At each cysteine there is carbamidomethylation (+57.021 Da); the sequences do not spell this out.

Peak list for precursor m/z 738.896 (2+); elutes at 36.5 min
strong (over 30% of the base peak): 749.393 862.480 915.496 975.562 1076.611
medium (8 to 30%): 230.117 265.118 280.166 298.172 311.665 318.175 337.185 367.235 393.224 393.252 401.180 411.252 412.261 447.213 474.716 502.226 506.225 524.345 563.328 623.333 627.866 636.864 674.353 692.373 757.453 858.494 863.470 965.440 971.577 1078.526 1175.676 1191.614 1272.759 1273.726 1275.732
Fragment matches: 393.224 -> y3, 563.328 -> y5, 692.373 -> y6, 749.393 -> y7, 862.480 -> y8, 975.562 -> y9, 1076.611 -> y10, 1175.676 -> y11, 636.864 -> y12^2+, 401.180 -> b4, 502.226 -> b5, 674.353 -> y6-H2O, 627.866 -> y12-H2O^2+, 337.185 -> b4-CH4SO, 524.345 -> internal PVTLI
Shortlist:
1. GM(+15.99)PVTLIGEAVFAR	98%
Mods: oxidation on M2
Monoisotopic mass: 1475.7806 Da
Explained intensity: 50%
Cleavages seen: 9 of 13
Protein's organism: Mus musculus
Observed mass: 1475.777 Da
Order not fixed by the main ion series: G1-M2, A10-V11, F12-R14

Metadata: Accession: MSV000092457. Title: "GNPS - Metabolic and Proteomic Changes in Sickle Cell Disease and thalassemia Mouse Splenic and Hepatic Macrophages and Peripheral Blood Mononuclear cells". Biological source: Mus musculus. Conditions of this sample: material: spleen macrophages; health: beta-thalassemia; genotype: Hbbth3/+ (heterozygous beta1/beta2 globin deletion). Protein digestion was performed with trypsin. Tandem mass spectra were obtained on timsTOF Pro 2.